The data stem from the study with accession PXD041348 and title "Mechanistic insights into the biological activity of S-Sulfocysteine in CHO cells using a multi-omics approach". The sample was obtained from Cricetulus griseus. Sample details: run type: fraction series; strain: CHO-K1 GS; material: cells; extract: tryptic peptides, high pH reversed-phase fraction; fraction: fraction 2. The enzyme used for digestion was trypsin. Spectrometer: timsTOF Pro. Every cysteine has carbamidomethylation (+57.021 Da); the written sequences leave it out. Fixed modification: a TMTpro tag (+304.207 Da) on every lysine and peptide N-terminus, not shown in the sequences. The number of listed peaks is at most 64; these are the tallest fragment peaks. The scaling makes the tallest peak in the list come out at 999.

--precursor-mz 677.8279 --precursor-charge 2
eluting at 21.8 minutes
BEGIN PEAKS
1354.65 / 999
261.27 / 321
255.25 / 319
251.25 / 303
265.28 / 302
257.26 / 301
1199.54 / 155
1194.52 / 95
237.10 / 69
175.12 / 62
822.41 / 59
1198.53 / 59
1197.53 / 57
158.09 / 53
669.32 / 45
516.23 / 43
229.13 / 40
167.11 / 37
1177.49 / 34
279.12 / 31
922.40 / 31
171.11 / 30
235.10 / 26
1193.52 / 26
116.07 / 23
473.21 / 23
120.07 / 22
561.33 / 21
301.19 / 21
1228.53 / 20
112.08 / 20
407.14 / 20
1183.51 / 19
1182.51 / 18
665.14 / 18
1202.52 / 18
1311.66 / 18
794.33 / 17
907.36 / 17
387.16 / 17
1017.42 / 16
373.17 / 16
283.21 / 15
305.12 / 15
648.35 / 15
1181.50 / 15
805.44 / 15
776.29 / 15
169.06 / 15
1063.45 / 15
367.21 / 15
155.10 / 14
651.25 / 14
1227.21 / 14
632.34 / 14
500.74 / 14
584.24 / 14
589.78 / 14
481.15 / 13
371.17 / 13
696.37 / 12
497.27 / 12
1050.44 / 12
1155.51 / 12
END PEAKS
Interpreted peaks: 175.12 y1; 794.33 y6; 922.40 y7; 561.33 b2; 822.41 b4; 158.09 y1-NH3; 516.23 y4-NH3; 669.32 prec-NH3^2+
Proposed peptide: QQTCPTCR
Chance of being right: 90%
Modified residues: only the fixed ones | Intensity explained: 8% | Bond coverage: 4 of 7 | Order not shown by the fragments: T3-C4, P5-C7